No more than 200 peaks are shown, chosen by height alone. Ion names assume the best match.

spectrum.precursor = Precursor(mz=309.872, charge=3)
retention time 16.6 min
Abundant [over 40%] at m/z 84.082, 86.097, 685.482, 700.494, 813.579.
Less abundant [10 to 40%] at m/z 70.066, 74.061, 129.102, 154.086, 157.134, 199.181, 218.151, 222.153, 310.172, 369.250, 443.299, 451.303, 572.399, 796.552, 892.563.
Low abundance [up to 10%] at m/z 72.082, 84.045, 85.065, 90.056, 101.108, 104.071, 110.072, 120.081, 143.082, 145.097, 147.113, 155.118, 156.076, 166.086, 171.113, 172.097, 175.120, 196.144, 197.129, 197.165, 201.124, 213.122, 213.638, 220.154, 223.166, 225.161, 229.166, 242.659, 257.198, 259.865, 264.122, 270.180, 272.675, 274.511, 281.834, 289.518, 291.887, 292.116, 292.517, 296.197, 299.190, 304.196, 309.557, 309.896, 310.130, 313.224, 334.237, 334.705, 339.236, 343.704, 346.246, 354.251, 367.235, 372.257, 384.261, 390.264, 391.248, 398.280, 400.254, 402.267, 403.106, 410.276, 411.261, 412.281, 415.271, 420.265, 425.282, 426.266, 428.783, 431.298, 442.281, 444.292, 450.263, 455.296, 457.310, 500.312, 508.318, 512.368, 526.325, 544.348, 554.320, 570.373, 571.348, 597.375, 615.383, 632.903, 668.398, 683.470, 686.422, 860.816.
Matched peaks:
* 90.056 = y1
* 218.151 = y2
* 346.246 = y3
* 443.299 = y4
* 222.153 = y4++
* 544.348 = y5
* 272.675 = y5++
* 615.383 = y6
* 686.422 = y7
* 400.254 = y8++
* 313.224 = b3
* 384.261 = b4
* 201.124 = y2-NH3
* 213.638 = y4-NH3++
* 597.375 = y6-H2O
* 299.190 = y6-H2O++
* 334.705 = y7-H2O++
* 391.248 = y8-H2O++
* 225.161 = b2-NH3
* 296.197 = b3-NH3
* 367.235 = b4-NH3
* 101.108 = a1
* 304.196 = precursor-NH3+++
* 354.251 = PKK internal
* 455.296 = TPKK internal
* 70.066 = Imm-P
* 74.061 = Imm-T
* 84.082 = Imm-K-NH3
* 86.097 = Imm-L/I
First choice: KLAATPKKA
Estimated probability: 99%
Next best: none close
Modified residues: none | Calculated monoisotopic mass: 926.5913 Da | Source protein: Histone H1.0 (H1-0, P07305) | Protein's organism: Homo sapiens | Observed mass: 926.594 Da | Order taken from the database: none

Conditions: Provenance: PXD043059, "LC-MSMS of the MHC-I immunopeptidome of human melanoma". The sample derives from Homo sapiens. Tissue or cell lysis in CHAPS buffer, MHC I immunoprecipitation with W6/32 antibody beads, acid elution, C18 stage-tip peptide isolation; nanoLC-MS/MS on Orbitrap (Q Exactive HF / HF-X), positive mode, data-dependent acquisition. The sample: extract: MHC class I immunoprecipitated peptides. Prep note: protease digestion skipped.